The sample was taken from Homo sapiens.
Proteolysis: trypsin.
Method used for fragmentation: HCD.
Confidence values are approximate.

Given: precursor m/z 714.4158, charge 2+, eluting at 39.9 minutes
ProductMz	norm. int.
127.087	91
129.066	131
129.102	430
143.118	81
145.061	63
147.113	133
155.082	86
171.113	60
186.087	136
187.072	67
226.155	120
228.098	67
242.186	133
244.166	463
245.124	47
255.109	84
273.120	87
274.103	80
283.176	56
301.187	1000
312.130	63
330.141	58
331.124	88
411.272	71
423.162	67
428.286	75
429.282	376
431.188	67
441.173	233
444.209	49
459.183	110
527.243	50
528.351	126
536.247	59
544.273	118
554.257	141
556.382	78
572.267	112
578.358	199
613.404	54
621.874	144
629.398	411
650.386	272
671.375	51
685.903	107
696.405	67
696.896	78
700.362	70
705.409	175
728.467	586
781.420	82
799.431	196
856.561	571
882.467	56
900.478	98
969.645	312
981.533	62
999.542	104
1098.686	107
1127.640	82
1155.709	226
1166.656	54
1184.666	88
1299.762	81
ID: GAGSGELKVTVKGPK
Match probability: 99%
Alternative assignments: n/a
Formula: C62H110N18O20; Share of listed intensity explained: 92%
Interpreted peaks: 127.087: internal-GP-28; 129.066: b2; 129.102: y1-18; 145.061: internal-GS; 147.113: y1; 155.082: internal-GP; 186.087: b3; 187.072: internal-GE; 226.155: y2-18; 242.186: internal-LK; 244.166: y2; 245.124: a4; 255.109: b4-18; 273.120: b4; 274.103: internal-SGE; 283.176: y3-18; 301.187: y3; 312.130: b5-18; 330.141: b5; 331.124: internal-GSGE; 411.272: y4-18; 428.286: internal-KVTV; 429.282: y4; 431.188: a6; 441.173: b6-18; 459.183: b6; 528.351: y5; 544.273: a7; 554.257: b7-18; 572.267: b7; 578.358: y11(2+); 621.874: y12(2+); 629.398: y6; 650.386: y13(2+); 685.903: y14(2+); 700.362: b8; 705.409: p-18(2+); 728.467: y7; 781.420: b9-18; 799.431: b9; 856.561: y8; 882.467: b10-18; 900.478: b10; 969.645: y9; 981.533: b11-18; 999.542: b11; 1098.686: y10; 1127.640: b12; 1155.709: y11; 1166.656: b13-18; 1184.666: b13; 1299.762: y13